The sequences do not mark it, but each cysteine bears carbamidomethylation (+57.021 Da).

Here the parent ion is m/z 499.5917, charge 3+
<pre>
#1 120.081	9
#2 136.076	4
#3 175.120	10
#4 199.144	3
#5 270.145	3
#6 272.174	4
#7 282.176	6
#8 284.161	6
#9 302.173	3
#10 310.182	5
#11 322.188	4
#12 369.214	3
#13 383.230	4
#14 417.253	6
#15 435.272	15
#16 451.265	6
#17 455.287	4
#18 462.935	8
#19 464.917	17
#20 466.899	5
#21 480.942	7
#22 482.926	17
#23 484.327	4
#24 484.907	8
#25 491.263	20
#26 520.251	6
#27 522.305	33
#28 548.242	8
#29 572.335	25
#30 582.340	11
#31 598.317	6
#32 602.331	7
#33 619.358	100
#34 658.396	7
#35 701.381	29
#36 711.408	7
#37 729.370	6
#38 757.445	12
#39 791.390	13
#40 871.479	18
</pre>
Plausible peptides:
1) ASWTDFAVPALYR: 90%
Chemical formula: C71H101N17O19; Matched intensity: 37%; Bond coverage: 4 of 12; Protein match: very-long-chain (3R)-3-hydroxyacyl-CoA dehydratase (BN1205_095400, B6K8J7); Position in protein: 55-67; Protein's organism: Toxoplasma gondii; Order not fixed by the main ion series: A1-V8, L11-Y12
Fragment assignments: 619.358 [y5]; 522.305 [y4]; 175.120 [y1]; 120.081 [imm(F)]; 602.331 [y5-NH3]; 451.265 [y3]; 310.182 [y5++]; 136.076 [imm(Y)]

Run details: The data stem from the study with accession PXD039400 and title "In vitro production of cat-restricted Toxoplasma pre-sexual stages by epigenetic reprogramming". Species in the dataset: Homo sapiens and Toxoplasma gondii RH. The sample: strain: RH AP2XII-1 mAID / AP2XI-2 mAID; material: infected human foreskin fibroblast cells; genotype: AP2XII-1 and AP2XI-2 conditional double knockdown (auxin-inducible degron); treatment: indole-3-acetic acid (AP2 depletion); time: 48 h; medium: DMEM with 10% fetal bovine serum. The enzyme used for digestion was trypsin. MS instrument: Q Exactive HF.